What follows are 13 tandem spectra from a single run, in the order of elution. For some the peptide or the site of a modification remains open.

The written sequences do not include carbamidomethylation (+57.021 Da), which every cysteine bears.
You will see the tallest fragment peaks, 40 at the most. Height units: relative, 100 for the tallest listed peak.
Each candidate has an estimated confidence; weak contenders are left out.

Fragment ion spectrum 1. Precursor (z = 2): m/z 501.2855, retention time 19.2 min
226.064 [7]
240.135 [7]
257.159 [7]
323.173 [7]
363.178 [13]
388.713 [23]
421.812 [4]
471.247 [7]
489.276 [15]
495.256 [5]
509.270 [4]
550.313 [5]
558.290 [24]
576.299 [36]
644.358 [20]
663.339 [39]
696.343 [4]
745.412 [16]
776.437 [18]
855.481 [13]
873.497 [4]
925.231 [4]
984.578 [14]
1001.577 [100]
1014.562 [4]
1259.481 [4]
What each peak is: none made
ID: not identified

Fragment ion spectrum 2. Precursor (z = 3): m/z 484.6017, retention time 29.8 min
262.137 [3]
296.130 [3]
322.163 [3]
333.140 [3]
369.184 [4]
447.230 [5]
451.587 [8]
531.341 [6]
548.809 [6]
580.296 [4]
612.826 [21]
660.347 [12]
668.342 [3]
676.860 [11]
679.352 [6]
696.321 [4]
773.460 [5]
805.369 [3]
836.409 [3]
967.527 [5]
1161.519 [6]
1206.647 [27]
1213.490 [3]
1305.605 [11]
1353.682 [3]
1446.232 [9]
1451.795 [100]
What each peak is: precursor 1451.795, y11++ 612.826, y6 660.347, y12++ 676.860, b6 679.352, y9 967.527, y6-NH3++ 322.163, y12-NH3++ 668.342
ID: VKEQGHIEAALEK (prob. 85%)
Mods: none
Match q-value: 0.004

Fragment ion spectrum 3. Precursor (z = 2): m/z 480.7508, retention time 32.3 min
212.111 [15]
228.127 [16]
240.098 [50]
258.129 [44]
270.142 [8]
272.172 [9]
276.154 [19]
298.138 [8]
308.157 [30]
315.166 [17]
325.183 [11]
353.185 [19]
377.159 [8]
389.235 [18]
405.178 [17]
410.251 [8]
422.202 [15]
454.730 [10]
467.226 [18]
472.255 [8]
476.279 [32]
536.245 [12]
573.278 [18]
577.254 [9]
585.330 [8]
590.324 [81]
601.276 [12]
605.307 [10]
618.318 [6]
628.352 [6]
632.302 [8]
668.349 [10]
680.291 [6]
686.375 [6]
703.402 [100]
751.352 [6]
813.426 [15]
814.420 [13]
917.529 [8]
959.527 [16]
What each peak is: y6 703.402, y5 590.324, b2-H2O 240.098, y4 476.279, y2 276.154, b3-H2O 353.185, y5-NH3 573.278, y3 389.235, b4-H2O 467.226, LNS internal 315.166, y7-NH3 814.420, y6-NH3 686.375
ID: EQLNSIEK (prob. 90%)
Mods: none
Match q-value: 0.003

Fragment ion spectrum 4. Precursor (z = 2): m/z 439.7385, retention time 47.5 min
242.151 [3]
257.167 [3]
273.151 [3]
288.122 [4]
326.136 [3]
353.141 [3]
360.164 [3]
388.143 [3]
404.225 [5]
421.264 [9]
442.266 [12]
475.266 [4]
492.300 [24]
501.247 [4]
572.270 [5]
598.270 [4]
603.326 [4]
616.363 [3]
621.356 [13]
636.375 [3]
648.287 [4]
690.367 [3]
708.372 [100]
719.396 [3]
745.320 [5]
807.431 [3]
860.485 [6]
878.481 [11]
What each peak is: y6 708.372, y4 492.300, precursor 878.481, y3 421.264, y7++ 404.225, y4-NH3 475.266, y5-H2O 603.326, SEA internal 288.122, y2-NH3 257.167, y6-H2O 690.367, y7 807.431
ID: AVSEAFVR (prob. 75%)

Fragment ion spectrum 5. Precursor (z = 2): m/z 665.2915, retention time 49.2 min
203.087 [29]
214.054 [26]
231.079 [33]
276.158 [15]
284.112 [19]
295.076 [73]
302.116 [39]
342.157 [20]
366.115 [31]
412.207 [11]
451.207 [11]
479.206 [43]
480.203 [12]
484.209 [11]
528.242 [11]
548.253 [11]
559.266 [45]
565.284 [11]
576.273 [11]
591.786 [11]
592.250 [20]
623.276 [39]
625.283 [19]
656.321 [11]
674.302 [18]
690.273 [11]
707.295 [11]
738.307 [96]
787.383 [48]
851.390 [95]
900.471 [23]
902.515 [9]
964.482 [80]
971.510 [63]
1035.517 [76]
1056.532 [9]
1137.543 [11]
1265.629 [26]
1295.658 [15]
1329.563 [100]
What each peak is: none made
ID: no peptide assigned

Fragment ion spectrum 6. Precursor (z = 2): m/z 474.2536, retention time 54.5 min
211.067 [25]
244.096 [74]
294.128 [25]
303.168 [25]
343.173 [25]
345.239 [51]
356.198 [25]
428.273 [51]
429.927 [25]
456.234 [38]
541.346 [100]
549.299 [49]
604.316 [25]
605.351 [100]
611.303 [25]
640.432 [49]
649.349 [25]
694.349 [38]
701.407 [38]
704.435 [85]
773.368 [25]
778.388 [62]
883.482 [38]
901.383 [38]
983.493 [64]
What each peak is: none made
ID: no reliable match

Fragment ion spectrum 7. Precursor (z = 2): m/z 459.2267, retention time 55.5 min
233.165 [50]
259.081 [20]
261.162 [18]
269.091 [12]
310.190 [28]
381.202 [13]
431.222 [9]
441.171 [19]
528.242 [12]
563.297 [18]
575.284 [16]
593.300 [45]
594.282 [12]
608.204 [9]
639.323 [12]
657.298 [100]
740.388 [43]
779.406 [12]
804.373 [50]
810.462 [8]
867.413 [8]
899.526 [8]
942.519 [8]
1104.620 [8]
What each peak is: y5 657.298, a2 233.165, y6 804.373, b2 261.162, y4 528.242
ID: LFEM(ox)AYK (prob. 55%)

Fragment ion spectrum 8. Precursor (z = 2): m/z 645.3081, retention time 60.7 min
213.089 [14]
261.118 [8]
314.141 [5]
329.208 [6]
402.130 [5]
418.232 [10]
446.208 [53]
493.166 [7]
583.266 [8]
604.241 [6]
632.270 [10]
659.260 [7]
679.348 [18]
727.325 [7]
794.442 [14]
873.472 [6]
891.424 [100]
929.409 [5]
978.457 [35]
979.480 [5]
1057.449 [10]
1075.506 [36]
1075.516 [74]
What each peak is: none made
ID: no reliable match

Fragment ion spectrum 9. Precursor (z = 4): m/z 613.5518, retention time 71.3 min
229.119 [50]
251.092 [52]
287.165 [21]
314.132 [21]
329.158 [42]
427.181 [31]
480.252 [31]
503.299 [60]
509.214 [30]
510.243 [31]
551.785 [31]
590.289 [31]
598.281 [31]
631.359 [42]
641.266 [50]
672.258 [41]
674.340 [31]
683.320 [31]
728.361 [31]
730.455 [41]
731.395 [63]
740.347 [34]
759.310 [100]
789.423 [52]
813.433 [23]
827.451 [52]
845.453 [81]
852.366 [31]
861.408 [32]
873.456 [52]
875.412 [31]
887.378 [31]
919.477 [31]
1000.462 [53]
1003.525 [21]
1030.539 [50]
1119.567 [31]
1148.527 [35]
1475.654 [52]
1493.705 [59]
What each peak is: y7 845.453, y4 503.299, y7-H2O 827.451, b14-H2O 1475.654, y5 631.359, b11 1148.527, b10++ 510.243, b16-H2O++ 852.366
ID: GSSHHLGLTEEESEIDVQTQVR (prob. 60%)

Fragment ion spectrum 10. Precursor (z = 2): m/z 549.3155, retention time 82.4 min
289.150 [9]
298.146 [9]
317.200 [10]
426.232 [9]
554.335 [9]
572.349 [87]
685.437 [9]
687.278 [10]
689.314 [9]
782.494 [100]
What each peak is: y7 782.494, y5 572.349, y6 685.437
ID: (ac)-MAAPLVQAVR (prob. 85%)
Mods: acetylation on the N-terminus
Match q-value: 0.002
Organism: Xenopus laevis

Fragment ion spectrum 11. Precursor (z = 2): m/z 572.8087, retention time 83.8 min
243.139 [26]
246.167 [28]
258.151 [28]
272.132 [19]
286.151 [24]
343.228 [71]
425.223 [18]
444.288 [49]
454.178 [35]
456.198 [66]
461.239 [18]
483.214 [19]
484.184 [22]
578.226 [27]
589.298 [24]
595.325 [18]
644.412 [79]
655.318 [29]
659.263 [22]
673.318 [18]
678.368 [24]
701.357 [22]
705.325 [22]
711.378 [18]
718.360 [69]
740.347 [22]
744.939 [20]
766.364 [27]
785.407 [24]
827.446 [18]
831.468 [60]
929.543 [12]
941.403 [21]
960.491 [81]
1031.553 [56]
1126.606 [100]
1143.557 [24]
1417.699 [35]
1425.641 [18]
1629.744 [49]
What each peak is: none made
ID: not identified

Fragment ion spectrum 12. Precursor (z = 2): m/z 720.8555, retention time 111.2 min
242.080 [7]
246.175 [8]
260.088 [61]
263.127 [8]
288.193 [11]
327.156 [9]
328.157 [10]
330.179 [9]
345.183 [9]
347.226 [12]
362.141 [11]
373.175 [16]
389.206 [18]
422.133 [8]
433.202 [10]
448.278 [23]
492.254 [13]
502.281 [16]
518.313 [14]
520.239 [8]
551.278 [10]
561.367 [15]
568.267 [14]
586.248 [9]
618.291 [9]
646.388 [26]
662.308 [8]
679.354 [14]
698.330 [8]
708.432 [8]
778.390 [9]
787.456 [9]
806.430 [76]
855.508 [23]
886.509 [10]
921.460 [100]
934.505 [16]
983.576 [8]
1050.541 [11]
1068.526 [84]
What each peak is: y8 921.460, y9 1068.526, y7 806.430, b3 260.088, y6 646.388, b4 373.175, a4 345.183, b5 520.239, b3-H2O 242.080
ID: SGDLFDCGSLTIR (prob. 90%)
Mods: only the fixed ones
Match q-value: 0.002

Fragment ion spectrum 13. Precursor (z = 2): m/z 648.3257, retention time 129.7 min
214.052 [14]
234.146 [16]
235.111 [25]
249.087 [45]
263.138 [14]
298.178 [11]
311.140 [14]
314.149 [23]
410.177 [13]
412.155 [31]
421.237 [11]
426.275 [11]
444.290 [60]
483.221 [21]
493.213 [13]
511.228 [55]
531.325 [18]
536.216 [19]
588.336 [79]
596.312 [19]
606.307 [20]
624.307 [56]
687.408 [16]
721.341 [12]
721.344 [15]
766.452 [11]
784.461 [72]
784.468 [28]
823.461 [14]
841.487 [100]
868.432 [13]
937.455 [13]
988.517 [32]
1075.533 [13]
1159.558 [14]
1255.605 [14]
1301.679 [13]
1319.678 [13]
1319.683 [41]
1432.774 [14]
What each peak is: none made
ID: not identified
Some peaks fit a peptide that may have been co-isolated: TM(ox)YVLPFSM(ox)GPVGSPLSK, charge 3, m/z 648.33; its peaks: y2 234.146, b3 412.155, y6 588.336, b5 624.307, y7 687.408, y8 784.461, b7 868.432, y10 988.517

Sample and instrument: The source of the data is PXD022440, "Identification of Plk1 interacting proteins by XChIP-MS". Biological source: Xenopus laevis. The study asks which chromatin-bound and nuclear proteins interact with Polo-like kinase 1 during unperturbed DNA replication in Xenopus egg extracts. Sperm nuclei replicated in extract for 15 or 60 minutes were cross-linked, their chromatin was sheared, and it was immunoprecipitated with anti-Plk1 or pre-immune control serum before shotgun proteomics. Conditions of this sample: material: chromatin immunoprecipitate from sperm nuclei replicated in egg extract; extract: formaldehyde cross-linked chromatin immunoprecipitation, in-gel tryptic digest. Protease for the digest: trypsin. MS instrument: TripleTOF 4600.